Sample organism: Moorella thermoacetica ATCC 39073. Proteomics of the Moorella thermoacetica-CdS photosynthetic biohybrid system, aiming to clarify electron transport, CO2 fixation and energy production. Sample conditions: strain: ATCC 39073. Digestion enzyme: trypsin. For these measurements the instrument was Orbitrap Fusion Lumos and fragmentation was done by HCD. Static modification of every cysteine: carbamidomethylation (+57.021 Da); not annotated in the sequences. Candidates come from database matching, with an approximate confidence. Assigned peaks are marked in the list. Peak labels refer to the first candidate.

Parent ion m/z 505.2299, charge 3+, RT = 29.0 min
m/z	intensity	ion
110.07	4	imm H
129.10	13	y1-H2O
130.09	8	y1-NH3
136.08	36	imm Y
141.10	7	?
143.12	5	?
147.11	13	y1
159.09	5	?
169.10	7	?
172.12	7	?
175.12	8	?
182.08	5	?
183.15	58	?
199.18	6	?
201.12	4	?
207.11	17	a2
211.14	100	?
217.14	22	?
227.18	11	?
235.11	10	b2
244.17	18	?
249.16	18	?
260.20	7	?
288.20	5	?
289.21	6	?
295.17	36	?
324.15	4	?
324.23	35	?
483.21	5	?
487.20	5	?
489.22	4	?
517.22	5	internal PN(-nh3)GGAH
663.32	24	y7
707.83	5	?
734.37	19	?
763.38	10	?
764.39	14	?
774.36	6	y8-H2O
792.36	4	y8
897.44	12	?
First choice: AYMAGDIEPN(-nh3)GGAHK, probability 35%
Observed mass: 1512.668 Da